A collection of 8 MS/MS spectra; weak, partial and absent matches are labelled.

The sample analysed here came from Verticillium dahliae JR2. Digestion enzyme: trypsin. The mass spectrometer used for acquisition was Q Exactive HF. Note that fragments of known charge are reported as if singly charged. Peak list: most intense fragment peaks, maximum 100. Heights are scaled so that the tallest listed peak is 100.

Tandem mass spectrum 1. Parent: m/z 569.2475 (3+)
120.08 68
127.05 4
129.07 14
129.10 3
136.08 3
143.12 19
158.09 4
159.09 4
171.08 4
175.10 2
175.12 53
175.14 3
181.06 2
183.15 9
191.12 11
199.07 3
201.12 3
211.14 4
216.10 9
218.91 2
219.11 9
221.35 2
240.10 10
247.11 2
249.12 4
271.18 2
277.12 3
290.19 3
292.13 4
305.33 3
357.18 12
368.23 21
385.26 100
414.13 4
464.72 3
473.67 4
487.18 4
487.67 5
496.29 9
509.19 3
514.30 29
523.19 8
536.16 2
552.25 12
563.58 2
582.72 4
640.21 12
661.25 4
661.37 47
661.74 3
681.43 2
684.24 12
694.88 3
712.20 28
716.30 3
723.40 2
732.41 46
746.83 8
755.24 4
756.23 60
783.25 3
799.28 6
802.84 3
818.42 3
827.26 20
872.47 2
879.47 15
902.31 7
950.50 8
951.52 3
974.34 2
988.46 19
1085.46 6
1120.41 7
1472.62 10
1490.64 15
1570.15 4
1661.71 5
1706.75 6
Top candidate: TNSNWDAFAFEPIR with a calcium ion in place of two protons (+37.947 Da); the site is not settled (0.90)
Fragment ions:
| m/z | ion |
|---|---|
| 120.08 | imm. F |
| 158.09 | y1-NH3 |
| 159.09 | imm. W |
| 175.12 | y1 |
| 183.15 | internal PI-CO |
| 191.12 | internal AF-CO |
| 199.07 | b2-NH3 |
| 211.14 | internal PI |
| 216.10 | b2 |
| 219.11 | internal AF |
| 249.12 | internal FE-CO |
| 271.18 | y2-NH3 |
| 277.12 | internal FE |
| 368.23 | y3-NH3 |
| 385.26 | y3 |
| 496.29 | y4-H2O |
| 514.30 | y4 |
| 552.25 | y9^2+ |
| 563.58 | precursor-NH3^3+ |
| 661.37 | y5 |
| 732.41 | y6 |
| 756.23 | b6 |
| 802.84 | y13^2+ |
| 827.26 | b7 |
| 879.47 | y7 |
| 950.50 | y8 |
| 974.34 | b8 |
| 1085.46 | y9-H2O |
| 1472.62 | y12-H2O |
| 1490.64 | y12 |

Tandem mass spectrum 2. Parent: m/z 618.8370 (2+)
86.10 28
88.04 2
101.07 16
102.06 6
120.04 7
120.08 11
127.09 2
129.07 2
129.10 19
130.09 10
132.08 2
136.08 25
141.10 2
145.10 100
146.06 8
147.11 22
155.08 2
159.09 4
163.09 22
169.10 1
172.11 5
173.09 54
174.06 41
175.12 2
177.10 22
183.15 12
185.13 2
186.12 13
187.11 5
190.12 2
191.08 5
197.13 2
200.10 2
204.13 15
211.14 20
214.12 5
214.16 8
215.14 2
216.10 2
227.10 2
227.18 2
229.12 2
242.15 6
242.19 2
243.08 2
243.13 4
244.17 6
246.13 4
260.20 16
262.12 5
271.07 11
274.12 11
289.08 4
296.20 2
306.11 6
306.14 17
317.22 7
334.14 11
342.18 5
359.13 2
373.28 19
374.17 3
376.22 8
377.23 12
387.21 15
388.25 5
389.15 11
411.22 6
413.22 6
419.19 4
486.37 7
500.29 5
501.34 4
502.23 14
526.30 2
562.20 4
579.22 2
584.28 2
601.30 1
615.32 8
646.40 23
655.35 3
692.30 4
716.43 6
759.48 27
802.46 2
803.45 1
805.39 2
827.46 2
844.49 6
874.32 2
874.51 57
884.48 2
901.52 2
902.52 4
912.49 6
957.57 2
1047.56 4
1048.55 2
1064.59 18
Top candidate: TAW(kyn)DLC(cam)ILLK (0.90)
Formula: C56H93N13O16S
Theoretical neutral mass: 1235.6584 Da
Fragment ions:
| m/z | ion |
|---|---|
| 86.10 | imm. L/I |
| 88.04 | imm. D |
| 129.10 | y1-H2O |
| 130.09 | y1-NH3 |
| 145.10 | a2 |
| 147.11 | y1 |
| 155.08 | b2-H2O |
| 159.09 | imm. W |
| 173.09 | b2 |
| 227.18 | internal IL |
| 229.12 | internal DL |
| 242.19 | y2-H2O |
| 246.13 | internal LC(cam)-CO |
| 260.20 | y2 |
| 262.12 | internal AW(kyn) |
| 274.12 | internal LC(cam) |
| 306.11 | internal W(kyn)D |
| 373.28 | y3 |
| 387.21 | internal LC(cam)I |
| 389.15 | internal DLC(cam) |
| 419.19 | internal W(kyn)DL |
| 486.37 | y4 |
| 500.29 | internal LC(cam)IL |
| 502.23 | internal DLC(cam)I |
| 579.22 | internal W(kyn)DLC(cam) |
| 646.40 | y5 |
| 759.48 | y6 |
| 874.51 | y7 |
| 1047.56 | y8-NH3 |
| 1064.59 | y8 |

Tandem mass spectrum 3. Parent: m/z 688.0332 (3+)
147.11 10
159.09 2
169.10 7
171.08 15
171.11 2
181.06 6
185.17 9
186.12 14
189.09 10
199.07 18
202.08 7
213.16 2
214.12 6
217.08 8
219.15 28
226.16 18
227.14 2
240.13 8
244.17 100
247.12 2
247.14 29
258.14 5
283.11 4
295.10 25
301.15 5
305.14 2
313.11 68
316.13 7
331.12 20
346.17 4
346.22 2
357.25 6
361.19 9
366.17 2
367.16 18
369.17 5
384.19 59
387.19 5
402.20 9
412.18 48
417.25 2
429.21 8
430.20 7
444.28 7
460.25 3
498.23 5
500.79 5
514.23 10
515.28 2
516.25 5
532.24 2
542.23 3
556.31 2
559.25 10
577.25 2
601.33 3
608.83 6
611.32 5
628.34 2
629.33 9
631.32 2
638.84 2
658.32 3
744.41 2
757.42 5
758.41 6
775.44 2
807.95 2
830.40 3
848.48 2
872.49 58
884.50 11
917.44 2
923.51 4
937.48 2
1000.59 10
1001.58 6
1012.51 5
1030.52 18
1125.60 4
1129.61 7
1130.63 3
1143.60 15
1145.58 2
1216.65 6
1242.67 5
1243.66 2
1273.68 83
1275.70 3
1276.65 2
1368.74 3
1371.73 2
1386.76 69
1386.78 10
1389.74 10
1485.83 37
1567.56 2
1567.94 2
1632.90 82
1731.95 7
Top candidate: ESNVFVIGSEKPW(diox)ISLPK (0.90)
Formula: C95H148N22O29
Theoretical neutral mass: 2061.0783 Da
Fragment ions:
| m/z | ion |
|---|---|
| 147.11 | y1 |
| 159.09 | imm. W |
| 171.11 | internal IG |
| 185.17 | internal VI-CO |
| 186.12 | internal NV-CO |
| 189.09 | a2 |
| 199.07 | b2-H2O |
| 202.08 | internal SN |
| 213.16 | internal VI |
| 214.12 | internal NV |
| 217.08 | b2 |
| 219.15 | internal VF-CO |
| 226.16 | y2-H2O |
| 227.14 | y2-NH3 |
| 240.13 | internal EK-H2O |
| 244.17 | y2 |
| 247.14 | internal VF |
| 258.14 | internal EK |
| 301.15 | internal SNV |
| 313.11 | b3-H2O |
| 316.13 | internal PW(diox) |
| 331.12 | b3 |
| 346.22 | internal VFV |
| 357.25 | y3 |
| 361.19 | internal NVF |
| 387.19 | internal IGSE |
| 402.20 | a4 |
| 412.18 | b4-H2O |
| 417.25 | internal FVIG |
| 429.21 | internal PW(diox)I |
| 430.20 | b4 |
| 444.28 | y4 |
| 460.25 | internal NVFV |
| 500.79 | y8^2+ |
| 516.25 | internal PW(diox)IS |
| 556.31 | y9-H2O^2+ |
| 559.25 | b5-H2O |
| 577.25 | b5 |
| 608.83 | y10^2+ |
| 628.34 | y11-H2O^2+ |
| 629.33 | internal PW(diox)ISL |
| 658.32 | b6-H2O |
| 757.42 | y6-H2O |
| 758.41 | y6-NH3 |
| 775.44 | y6 |
| 807.95 | y14-H2O^2+ |
| 872.49 | y7 |
| 923.51 | y16^2+ |
| 1000.59 | y8 |
| 1129.61 | y9 |
| 1216.65 | y10 |
| 1273.68 | y11 |
| 1368.74 | y12-H2O |
| 1386.76 | y12 |
| 1485.83 | y13 |
| 1632.90 | y14 |
| 1731.95 | y15 |

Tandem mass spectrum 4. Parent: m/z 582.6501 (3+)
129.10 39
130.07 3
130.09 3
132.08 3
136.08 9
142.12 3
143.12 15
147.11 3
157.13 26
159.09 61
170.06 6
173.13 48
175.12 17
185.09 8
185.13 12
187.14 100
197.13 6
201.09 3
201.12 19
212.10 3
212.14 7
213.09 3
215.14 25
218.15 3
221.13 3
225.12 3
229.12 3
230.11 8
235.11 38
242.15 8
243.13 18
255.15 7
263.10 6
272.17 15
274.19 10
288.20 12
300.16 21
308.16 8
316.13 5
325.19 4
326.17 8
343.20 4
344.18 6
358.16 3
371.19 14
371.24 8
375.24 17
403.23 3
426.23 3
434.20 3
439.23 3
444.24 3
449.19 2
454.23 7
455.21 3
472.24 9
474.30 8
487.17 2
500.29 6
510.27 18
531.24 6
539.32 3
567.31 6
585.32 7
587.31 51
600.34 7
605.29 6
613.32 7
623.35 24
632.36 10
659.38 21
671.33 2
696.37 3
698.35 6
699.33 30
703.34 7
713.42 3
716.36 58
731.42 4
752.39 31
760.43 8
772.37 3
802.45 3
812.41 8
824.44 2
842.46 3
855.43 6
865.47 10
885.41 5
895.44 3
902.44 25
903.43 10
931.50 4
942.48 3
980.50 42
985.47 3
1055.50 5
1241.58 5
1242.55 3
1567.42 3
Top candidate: KSEADPAIEAVTEAIAK isolated at M+3 (0.80); anything else (0.20)
Fragment ions:
| m/z | ion |
|---|---|
| 129.10 | y1-H2O |
| 130.09 | y1-NH3 |
| 147.11 | y1 |
| 201.12 | y2-NH3 |
| 218.15 | y2 |
| 531.24 | b5 |
| 632.36 | y6 |
| 671.33 | b13^2+ |
| 698.35 | b14-NH3^2+ |
| 699.33 | b7 |
| 713.42 | y7-H2O |
| 731.42 | y7 |
| 802.45 | y8 |
| 812.41 | b8 |
| 931.50 | y9 |

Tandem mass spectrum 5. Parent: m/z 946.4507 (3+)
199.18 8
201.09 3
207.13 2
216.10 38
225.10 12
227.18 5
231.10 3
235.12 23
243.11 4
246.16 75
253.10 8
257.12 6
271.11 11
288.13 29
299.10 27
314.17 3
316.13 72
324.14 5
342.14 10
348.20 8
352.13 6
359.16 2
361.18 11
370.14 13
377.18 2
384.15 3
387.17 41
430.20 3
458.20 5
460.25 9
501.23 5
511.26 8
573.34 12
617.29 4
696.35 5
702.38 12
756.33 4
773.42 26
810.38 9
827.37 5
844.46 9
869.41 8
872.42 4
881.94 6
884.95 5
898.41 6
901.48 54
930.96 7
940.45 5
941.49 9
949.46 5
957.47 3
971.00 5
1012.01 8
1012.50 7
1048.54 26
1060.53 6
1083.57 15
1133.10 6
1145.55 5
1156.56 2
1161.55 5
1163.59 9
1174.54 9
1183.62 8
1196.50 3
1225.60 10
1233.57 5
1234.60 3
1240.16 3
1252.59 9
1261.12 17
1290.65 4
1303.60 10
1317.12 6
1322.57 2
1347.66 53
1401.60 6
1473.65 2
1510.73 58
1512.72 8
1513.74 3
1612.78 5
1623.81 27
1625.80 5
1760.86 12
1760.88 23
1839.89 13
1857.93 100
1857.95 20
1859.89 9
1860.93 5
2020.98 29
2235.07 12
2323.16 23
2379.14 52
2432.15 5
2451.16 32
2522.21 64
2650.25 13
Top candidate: WEAAGSDVYPHLYGQNFGAAEIVDAR isolated at M+1 (0.99)
Formula: C128H182N34O40
Theoretical neutral mass: 2835.3253 Da
Fragment ions:
| m/z | ion |
|---|---|
| 201.09 | internal EA |
| 207.13 | internal PH-CO |
| 235.12 | internal PH |
| 246.16 | y2 |
| 288.13 | a2 |
| 314.17 | internal AEI |
| 316.13 | b2 |
| 348.20 | internal PHL |
| 359.16 | internal GSDV |
| 361.18 | y3 |
| 387.17 | b3 |
| 458.20 | b4 |
| 460.25 | y4 |
| 573.34 | y5 |
| 696.35 | internal PHLYGQ |
| 702.38 | y6 |
| 773.42 | y7 |
| 844.46 | y8 |
| 872.42 | y16-NH3^2+ |
| 901.48 | y9 |
| 940.45 | precursor-NH3^3+ |
| 1048.54 | y10 |
| 1060.53 | y19^2+ |
| 1145.55 | y11-NH3 |
| 1161.55 | y21^2+ |
| 1225.60 | y23^2+ |
| 1252.59 | y24-NH3^2+ |
| 1261.12 | y24^2+ |
| 1290.65 | y12 |
| 1317.12 | y25-NH3^2+ |
| 1347.66 | y13 |
| 1510.73 | y14 |
| 1623.81 | y15 |
| 1760.88 | y16 |
| 1839.89 | y17-H2O |
| 1857.93 | y17 |
| 2020.98 | y18 |
| 2235.07 | y20 |
| 2379.14 | y22 |
| 2432.15 | y23-H2O |
| 2650.25 | y25 |

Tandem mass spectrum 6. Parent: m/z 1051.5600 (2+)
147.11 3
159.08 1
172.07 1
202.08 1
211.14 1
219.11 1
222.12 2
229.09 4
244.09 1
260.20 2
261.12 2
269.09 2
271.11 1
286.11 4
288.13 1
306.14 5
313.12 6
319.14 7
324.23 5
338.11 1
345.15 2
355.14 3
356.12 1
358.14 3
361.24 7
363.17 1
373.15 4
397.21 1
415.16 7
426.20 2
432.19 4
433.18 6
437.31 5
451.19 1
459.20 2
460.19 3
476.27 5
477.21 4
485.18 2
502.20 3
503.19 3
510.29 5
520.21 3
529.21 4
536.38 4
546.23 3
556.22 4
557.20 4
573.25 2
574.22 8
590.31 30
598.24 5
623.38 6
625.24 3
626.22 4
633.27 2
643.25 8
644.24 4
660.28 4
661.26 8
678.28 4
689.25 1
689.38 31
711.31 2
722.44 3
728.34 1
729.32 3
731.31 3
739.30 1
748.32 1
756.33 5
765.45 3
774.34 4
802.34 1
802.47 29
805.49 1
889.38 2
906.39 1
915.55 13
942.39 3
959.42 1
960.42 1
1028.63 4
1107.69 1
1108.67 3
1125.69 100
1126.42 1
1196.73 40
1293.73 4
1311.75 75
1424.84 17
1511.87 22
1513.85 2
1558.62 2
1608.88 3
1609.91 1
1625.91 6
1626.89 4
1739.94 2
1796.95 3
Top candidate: SAFGNNSIDAPLLLVNDTIK (0.99)
Formula: C93H152N24O31
Theoretical neutral mass: 2101.1055 Da
Fragment ions:
| m/z | ion |
|---|---|
| 147.11 | y1 |
| 159.08 | b2 |
| 172.07 | internal GN |
| 202.08 | internal NS |
| 211.14 | internal PL |
| 219.11 | internal AF |
| 229.09 | internal NN |
| 260.20 | y2 |
| 286.11 | internal GNN |
| 288.13 | b3-H2O |
| 306.14 | b3 |
| 319.14 | internal FGN |
| 324.23 | internal PLL |
| 345.15 | b4-H2O |
| 361.24 | y3 |
| 363.17 | b4 |
| 373.15 | internal GNNS |
| 397.21 | internal IDAP |
| 433.18 | internal FGNN |
| 437.31 | internal PLLL |
| 459.20 | b5-H2O |
| 460.19 | b5-NH3 |
| 476.27 | y4 |
| 477.21 | b5 |
| 536.38 | internal PLLLV |
| 574.22 | b6-NH3 |
| 590.31 | y5 |
| 660.28 | b7-H2O |
| 661.26 | b7-NH3 |
| 678.28 | b7 |
| 689.38 | y6 |
| 774.34 | b8-NH3 |
| 802.47 | y7 |
| 889.38 | b9-NH3 |
| 906.39 | b9 |
| 915.55 | y8 |
| 959.42 | b10-H2O |
| 960.42 | b10-H2O isotope |
| 1028.63 | y9 |
| 1107.69 | y10-H2O |
| 1108.67 | y10-NH3 |
| 1125.69 | y10 |
| 1196.73 | y11 |
| 1293.73 | y12-H2O |
| 1311.75 | y12 |
| 1424.84 | y13 |
| 1511.87 | y14 |
| 1608.88 | y15-NH3 |
| 1625.91 | y15 |
| 1739.94 | y16 |

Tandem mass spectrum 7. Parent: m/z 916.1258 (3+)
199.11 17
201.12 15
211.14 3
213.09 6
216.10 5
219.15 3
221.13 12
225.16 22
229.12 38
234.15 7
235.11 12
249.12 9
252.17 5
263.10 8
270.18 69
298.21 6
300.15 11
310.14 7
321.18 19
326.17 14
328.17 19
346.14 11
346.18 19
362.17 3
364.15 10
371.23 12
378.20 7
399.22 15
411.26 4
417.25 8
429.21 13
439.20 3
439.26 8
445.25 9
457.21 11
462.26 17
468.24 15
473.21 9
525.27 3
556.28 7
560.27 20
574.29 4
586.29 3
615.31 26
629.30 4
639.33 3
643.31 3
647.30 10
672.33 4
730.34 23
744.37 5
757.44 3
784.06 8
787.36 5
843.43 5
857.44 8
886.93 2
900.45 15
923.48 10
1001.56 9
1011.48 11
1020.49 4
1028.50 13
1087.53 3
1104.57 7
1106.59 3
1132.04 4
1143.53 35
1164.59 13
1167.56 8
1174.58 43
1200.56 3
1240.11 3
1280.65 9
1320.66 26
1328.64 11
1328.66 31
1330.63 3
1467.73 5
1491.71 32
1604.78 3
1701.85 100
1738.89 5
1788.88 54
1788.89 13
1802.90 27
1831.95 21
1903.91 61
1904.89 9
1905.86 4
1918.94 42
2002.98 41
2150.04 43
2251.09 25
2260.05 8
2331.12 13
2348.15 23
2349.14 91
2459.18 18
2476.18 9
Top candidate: GIVEPTFVDSPLYK(cam)DQGIDFFSSK (0.70); anything else (0.30)
Fragment ions:
| m/z | ion |
|---|---|
| 199.11 | internal PT |
| 201.12 | internal VE-CO |
| 211.14 | internal PL |
| 221.13 | internal TF-CO |
| 229.12 | internal VE |
| 234.15 | y2 |
| 235.11 | internal FS |
| 249.12 | internal TF |
| 252.17 | b3-H2O |
| 263.10 | internal DF |
| 270.18 | b3 |
| 321.18 | y3 |
| 326.17 | internal VEP |
| 362.17 | internal FVD |
| 371.23 | a4 |
| 399.22 | b4 |
| 439.26 | internal IVEP |
| 468.24 | y4 |
| 560.27 | internal PTFVD |
| 615.31 | y5 |
| 647.30 | internal PTFVDS |
| 730.34 | y6 |
| 843.43 | y7 |
| 900.45 | y8 |
| 1011.48 | y9-NH3 |
| 1028.50 | y9 |
| 1143.53 | y10 |
| 1174.58 | y20^2+ |
| 1328.64 | y11 |
| 1491.71 | y12 |
| 1604.78 | y13 |
| 1701.85 | y14 |
| 1788.88 | y15 |
| 2002.98 | y17 |
| 2150.04 | y18 |
| 2251.09 | y19 |
| 2331.12 | y20-NH3 |
| 2348.15 | y20 |
| 2459.18 | y21-H2O |

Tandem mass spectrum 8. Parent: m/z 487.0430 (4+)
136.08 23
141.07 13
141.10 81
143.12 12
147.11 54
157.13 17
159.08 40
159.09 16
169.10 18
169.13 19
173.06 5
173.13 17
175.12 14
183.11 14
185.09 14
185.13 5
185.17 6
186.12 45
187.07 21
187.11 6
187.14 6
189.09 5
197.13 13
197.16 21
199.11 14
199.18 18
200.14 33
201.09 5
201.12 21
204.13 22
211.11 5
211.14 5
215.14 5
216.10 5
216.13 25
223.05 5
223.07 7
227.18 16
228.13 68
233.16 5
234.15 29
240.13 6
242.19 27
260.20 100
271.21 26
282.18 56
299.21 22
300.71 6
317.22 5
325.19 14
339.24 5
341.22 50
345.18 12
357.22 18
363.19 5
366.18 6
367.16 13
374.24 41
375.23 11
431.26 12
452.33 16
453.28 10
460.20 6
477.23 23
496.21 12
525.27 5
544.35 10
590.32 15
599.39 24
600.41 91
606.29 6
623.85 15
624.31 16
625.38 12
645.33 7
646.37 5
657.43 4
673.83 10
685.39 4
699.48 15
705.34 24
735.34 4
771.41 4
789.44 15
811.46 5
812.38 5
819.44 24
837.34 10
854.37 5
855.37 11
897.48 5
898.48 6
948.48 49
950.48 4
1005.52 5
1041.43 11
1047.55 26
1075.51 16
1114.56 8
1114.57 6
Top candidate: (cam)-KIPVQKPGPDEVLINIK (0.65); K(cam)IPVQKPGPDEVLINIK (0.10); anything else (0.25)
Positional isomers that this scan does not fully resolve.
Fragment ions for the leading candidate:
| m/z | ion |
|---|---|
| 141.10 | b2-H2O^2+ |
| 147.11 | y1 |
| 186.12 | b1 |
| 242.19 | y2-H2O |
| 260.20 | y2 |
| 271.21 | a2 |
| 282.18 | b2-NH3 |
| 299.21 | b2 |
| 300.71 | y5^2+ |
| 325.19 | internal PVQ |
| 341.22 | internal LIN |
| 357.22 | y3-NH3 |
| 367.16 | internal PGPD |
| 374.24 | y3 |
| 453.28 | b8^2+ |
| 496.21 | internal PGPDE |
| 600.41 | y5 |
| 623.85 | b11^2+ |
| 699.48 | y6 |